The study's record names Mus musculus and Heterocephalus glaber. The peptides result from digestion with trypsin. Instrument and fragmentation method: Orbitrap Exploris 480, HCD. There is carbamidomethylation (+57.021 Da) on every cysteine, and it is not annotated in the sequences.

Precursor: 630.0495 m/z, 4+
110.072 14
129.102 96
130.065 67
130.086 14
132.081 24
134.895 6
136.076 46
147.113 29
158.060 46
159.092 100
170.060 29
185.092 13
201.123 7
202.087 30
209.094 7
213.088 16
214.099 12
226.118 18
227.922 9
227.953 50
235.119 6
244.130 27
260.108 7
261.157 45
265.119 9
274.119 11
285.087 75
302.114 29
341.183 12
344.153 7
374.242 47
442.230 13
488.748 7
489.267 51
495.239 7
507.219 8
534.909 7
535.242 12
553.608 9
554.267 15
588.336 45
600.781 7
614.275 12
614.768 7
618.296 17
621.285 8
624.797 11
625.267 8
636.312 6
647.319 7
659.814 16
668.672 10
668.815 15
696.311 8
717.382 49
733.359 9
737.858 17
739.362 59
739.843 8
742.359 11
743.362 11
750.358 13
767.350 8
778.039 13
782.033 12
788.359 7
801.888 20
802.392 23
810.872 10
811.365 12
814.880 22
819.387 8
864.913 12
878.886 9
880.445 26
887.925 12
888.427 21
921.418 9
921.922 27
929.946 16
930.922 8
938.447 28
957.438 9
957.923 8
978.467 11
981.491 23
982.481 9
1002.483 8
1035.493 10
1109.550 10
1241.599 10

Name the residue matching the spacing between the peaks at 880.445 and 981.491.
Gap: 101.046 | Match: threonine (T) | Residue mass: 101.048

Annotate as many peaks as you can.
mz,ion
147.113,y1 +K
261.157,y2 +N
374.242,y3 +L
489.267,y4 +D
588.336,y5 +V
717.382,y6 +E
880.445,y7 +Y
981.491,y8 +T
1109.550,y9 +Q
737.858,y12++ +PHM
801.888,y13++ +K
887.925,y15++ +GD
938.447,y16++ +T
1002.483,y17++ +K
668.672,y17+++
739.362,y19+++ +PD
302.114,b2 +WD
819.387,b14++
129.102,y1-H2O
130.086,y1-NH3
244.130,y2-NH3
929.946,y16-NH3++
625.267,b5-NH3
696.311,b12-NH3++
810.872,b14-NH3++
274.119,a2
185.092,int DP-CO
213.088,int DP
235.119,int PH
260.108,int MQ
265.119,int TY
341.183,int PDK
442.230,int PDKT
614.275,int PDKTGD
110.072,imm. H
136.076,imm. Y
159.092,imm. W
802.392,y13++ iso1
888.427,y15++ iso1

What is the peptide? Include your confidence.
WDPDKTGDKPHMQTYEVDLNK (prob. 99%)